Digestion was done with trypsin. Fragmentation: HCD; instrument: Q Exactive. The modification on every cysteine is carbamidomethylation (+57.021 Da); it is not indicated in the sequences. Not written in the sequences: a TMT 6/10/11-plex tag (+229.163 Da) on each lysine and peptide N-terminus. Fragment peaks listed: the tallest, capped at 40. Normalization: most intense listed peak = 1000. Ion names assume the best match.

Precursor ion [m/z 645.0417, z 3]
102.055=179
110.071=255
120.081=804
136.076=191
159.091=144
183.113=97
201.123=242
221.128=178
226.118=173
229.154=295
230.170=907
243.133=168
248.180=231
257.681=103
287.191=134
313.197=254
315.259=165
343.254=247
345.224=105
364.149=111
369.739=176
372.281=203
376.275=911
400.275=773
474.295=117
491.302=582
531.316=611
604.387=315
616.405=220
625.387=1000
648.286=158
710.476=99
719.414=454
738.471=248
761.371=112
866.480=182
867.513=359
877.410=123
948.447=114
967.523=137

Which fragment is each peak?
Imm-E (102.055), Imm-F (120.081), int(VT-H2O) (183.113), int(VT) (201.123), int(PQ) (226.118), tag ion (230.170), int(IE) (243.133), b1 (287.191), int(TFD) (364.149), a2 (372.281), y1 (376.275), b2 (400.275), y2 (491.302), y3 (604.387), b4 (625.387), a5 (710.476), y4 (719.414), b5 (738.471), y5 (866.480), b6 (867.513), y6 (967.523)

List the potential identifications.
GIPQIEVTFDIDK, probability 99%